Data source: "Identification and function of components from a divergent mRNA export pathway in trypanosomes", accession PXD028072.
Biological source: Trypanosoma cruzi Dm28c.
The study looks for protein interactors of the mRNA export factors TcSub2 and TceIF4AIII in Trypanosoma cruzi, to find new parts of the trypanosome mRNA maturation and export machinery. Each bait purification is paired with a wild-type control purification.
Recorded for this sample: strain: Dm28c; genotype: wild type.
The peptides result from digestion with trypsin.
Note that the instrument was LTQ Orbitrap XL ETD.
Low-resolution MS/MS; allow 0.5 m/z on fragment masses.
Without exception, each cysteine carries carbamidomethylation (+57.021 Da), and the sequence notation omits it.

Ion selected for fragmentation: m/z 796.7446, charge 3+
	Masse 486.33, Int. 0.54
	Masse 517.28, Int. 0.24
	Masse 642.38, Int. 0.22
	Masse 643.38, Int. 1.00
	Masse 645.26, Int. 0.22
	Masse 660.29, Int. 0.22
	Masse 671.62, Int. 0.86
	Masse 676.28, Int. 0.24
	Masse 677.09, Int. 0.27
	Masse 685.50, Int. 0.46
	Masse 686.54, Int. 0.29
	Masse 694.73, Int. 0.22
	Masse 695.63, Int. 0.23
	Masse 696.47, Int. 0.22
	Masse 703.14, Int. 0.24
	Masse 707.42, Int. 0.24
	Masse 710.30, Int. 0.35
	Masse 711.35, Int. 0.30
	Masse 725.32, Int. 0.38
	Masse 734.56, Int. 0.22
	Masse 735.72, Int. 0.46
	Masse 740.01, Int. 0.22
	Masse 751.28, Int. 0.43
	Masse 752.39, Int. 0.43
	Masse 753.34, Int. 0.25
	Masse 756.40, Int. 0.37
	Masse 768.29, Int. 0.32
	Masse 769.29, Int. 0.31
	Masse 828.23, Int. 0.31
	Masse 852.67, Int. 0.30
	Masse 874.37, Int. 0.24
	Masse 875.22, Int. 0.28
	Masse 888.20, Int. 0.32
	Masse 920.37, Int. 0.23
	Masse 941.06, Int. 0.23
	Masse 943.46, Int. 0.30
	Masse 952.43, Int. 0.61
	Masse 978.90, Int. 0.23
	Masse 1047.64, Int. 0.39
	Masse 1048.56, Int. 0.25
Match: GRQDAVEYQPVM[+15.9949]LSIAQPLEK
Posterior probability: 90%
Modifications: oxidation on M12; Mass error: -1.5 ppm; Explained intensity: 37%; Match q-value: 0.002; Source protein: Calpain-like cysteine peptidase (TCDM_09424, V5B5I4); Species: Trypanosoma cruzi; Residues whose order the peaks leave open: G1-E7, P10-L13, S14-I15, P18-K21
Ions assigned: y4 486.33 | y12^2+ 671.62 | y6 685.50 | y13^2+ 735.72 | b13^2+ 752.39 | b7 756.40 | b15^2+ 852.67 | b16^2+ 888.20 | b17^2+ 952.43 | b9 1047.64 | b9 13C 1048.56